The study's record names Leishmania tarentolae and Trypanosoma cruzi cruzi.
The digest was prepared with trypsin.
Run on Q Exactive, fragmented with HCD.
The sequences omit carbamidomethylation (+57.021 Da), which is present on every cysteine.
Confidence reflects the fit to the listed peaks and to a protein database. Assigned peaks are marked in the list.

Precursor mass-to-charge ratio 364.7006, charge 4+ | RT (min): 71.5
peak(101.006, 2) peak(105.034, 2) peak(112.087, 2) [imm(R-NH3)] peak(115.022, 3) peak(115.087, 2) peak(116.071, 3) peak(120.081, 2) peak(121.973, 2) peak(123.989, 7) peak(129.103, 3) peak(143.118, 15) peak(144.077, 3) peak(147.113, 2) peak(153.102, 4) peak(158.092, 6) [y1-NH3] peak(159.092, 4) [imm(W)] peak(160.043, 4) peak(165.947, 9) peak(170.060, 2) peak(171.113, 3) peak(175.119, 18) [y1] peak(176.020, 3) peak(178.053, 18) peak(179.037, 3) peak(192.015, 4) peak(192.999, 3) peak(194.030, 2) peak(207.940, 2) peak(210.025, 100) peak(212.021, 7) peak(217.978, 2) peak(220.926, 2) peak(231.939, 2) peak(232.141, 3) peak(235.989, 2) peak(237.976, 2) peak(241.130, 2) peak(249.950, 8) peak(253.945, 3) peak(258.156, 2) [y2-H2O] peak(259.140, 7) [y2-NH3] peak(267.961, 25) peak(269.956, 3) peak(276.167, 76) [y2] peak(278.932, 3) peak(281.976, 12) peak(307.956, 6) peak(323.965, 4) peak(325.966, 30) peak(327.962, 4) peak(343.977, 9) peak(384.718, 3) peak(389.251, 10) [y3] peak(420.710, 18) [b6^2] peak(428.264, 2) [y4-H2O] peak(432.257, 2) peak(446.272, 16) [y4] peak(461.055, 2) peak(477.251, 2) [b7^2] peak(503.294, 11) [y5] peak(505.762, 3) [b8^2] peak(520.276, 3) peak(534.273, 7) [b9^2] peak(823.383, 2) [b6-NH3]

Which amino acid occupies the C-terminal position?
Arginine, R.

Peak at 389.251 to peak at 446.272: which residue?
Peak-to-peak difference 57.021; matches glycine (G), residue mass 57.021.

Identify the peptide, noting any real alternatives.
WRREPDLGGITR
Estimated confidence: firm

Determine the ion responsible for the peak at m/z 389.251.
The peak at m/z 389.251 is y3: the last 3 residues (ITR), charge 1+.